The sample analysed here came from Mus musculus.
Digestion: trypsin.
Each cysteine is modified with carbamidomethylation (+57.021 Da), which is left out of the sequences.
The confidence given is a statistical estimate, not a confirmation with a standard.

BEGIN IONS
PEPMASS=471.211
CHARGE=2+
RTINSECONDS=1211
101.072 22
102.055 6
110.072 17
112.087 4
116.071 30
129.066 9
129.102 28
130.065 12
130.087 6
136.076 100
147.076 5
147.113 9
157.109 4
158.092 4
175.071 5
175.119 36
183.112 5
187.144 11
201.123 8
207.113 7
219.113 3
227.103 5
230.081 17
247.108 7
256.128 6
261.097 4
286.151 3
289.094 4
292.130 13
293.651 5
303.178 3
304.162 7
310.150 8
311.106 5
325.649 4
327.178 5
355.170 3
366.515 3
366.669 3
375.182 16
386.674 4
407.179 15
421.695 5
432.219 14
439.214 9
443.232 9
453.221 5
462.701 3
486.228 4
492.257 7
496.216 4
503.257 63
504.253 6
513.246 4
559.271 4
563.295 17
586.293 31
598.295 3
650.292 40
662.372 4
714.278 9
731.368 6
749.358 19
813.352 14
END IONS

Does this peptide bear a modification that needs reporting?
Yes. Mods: oxidation on M4.

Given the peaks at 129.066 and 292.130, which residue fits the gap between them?
The two peaks differ by 163.064; this matches tyrosine (Y), residue mass 163.063.

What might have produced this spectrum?
GAYM(+15.99)AQER 99%

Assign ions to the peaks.
y1 at 175.119, y2 at 304.162, y3 at 432.219, y4 at 503.257, y5 at 650.292, y5^2 at 325.649, y6 at 813.352, y6^2 at 407.179, b2 at 129.066, b3 at 292.130, y1-H2O at 157.109, y1-NH3 at 158.092, y2-H2O at 286.151, y4-NH3 at 486.228, y5-CH4SO at 586.293, y5-CH4SO^2 at 293.651, y6-CH4SO at 749.358, y6-CH4SO^2 at 375.182, a2 at 101.072, parent-CH4SO^2 at 439.214, parent-NH3^2 at 462.701, int. YM(+15.99) at 311.106, immonium E at 102.055, immonium R-NH3 at 112.087, immonium Y at 136.076

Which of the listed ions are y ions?
y1, y2, y3, y4, y5 and y6.